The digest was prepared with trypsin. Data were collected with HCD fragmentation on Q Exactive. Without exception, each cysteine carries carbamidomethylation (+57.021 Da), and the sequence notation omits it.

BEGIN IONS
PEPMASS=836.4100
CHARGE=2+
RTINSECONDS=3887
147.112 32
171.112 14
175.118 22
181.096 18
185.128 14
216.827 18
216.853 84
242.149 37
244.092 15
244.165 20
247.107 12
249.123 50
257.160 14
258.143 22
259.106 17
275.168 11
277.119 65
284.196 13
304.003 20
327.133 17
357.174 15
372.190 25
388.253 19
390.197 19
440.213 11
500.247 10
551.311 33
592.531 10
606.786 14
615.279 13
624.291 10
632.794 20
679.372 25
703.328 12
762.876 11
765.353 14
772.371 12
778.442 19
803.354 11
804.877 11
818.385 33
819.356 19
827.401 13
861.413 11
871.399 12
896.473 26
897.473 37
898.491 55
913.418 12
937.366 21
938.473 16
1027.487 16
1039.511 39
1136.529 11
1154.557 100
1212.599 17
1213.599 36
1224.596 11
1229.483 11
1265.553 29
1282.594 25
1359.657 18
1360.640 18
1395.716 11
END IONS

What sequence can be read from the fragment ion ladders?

With m/z 836.4100 and charge 2+, the precursor has a neutral mass of 1670.805 Da.

y series read C-terminus first; origin at water plus a proton (19.018):
y1 147.112: +128.094 = K
y2 275.168: +128.056 = Q
y3 388.253: +113.085 = L/I
y4 551.311: +163.058 = Y
y5 679.372: +128.061 = Q
y6 778.442: +99.070 = V
y7 938.473: +160.031 = C(+57.02)
y8 1039.511: +101.038 = T
y9 1154.557: +115.046 = D
y11 1395.716: +241.159 = a gap (could be L/I + Q, in either order)
The gap from the last y ion to the whole peptide (MH+) is 276.10, which corresponds to a gap (could be E + F, or E + M(+15.99), in either order)

For the b series, read from the N-terminus and start from a proton (1.007):
b2 277.119: +276.112 = a gap (could be E + F, in either order)
b3 390.197: +113.078 = L/I

b 390.197 plus y 1154.557 differs from the neutral mass plus two protons by 128.07 = Q

Partial sequence: [276.112]LQDTCVQYLQK. Any L could be I.

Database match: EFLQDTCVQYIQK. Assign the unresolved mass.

276.112 = EF (calculated 276.111)
The whole peptide comes to 1670.797 Da, against 1670.805 measured.

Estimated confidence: 99%
Labelled peaks:
y9 1154.56
b2 277.12
a2 249.12
y8 1039.51
int LQ 242.15
y4 551.31
y1 147.11
y10-NH3 1265.55
y5 679.37
b3-H2O 372.19
y10 1282.59
y2-NH3 258.14
y10-H2O++ 632.79
y3 388.25
y6 778.44
b3 390.20
b2-H2O 259.11
y7 938.47
int LQD 357.17
int QD 244.09
y2-H2O 257.16
prec-H2O++ 827.40
b5-H2O 615.28
y11 1395.72
y2 275.17
y9-H2O 1136.53
y12-H2O++ 762.88
b4-H2O 500.25